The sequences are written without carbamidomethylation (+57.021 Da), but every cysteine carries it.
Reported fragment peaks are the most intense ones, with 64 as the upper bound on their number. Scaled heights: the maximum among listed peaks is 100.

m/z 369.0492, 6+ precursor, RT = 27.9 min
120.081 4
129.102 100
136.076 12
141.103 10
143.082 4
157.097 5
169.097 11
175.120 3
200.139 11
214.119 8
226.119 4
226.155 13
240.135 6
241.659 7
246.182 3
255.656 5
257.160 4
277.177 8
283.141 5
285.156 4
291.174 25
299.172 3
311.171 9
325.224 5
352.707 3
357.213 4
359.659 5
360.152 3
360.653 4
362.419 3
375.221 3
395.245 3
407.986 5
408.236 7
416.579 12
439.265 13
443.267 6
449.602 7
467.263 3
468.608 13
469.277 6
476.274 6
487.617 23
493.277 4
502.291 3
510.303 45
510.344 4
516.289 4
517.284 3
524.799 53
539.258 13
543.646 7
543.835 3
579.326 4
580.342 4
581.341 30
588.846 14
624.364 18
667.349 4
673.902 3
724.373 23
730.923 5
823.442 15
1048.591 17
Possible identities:
1) AAKPAAAPAGGVAKPKVGKSRNY [high, 99%]
Mods: none; Elemental formula: C98H165N31O27; Precursor mass error: +1.1 ppm; Intensity explained: 85%; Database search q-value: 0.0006; Protein's organism: Trichoplusia ni; Measured neutral mass: 2208.252 Da; Specificity: one end was not made by the enzyme
Peak identities:
internal GV-CO: 129.102
y9++: 524.799
b6+: 510.303
b7+: 581.341
b7++: 291.174
y6+: 724.373
y14+++: 487.617
y11++: 624.364
y9+: 1048.591
y7+: 823.442
y10++: 588.846
internal KP: 226.155
y4+: 539.258
b5+: 439.265
y13+++: 468.608
immonium Y: 136.076
y11+++: 416.579
internal PA: 169.097
internal AK: 200.139
internal PA-CO: 141.103
internal PAAA: 311.171
internal AAA: 214.119
y16+++: 543.646
y12+++: 449.602
y8++: 476.274
internal PAA: 240.135
internal GV: 157.097
b6++: 255.656
internal PAGG: 283.141
internal PKV: 325.224
y14++: 730.923
internal AGGV: 285.156
y9-NH3++: 516.289
b2+: 143.082
internal PAG: 226.119
b6-NH3+: 493.277
y5+: 667.349
y8-H2O++: 467.263
y12++: 673.902
b9++: 375.221

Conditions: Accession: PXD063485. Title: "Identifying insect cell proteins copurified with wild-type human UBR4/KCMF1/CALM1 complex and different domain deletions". Material from Trichoplusia ni was analysed. Conditions of this sample: strain: High Five cells; material: purified recombinant human UBR4/KCMF1/CALM1 complex with copurified insect proteins; extract: HisTrap affinity and size-exclusion purification. Enzyme used for proteolysis: Asp-N. Peptides were fragmented with HCD and the spectra were recorded on Orbitrap Exploris 480.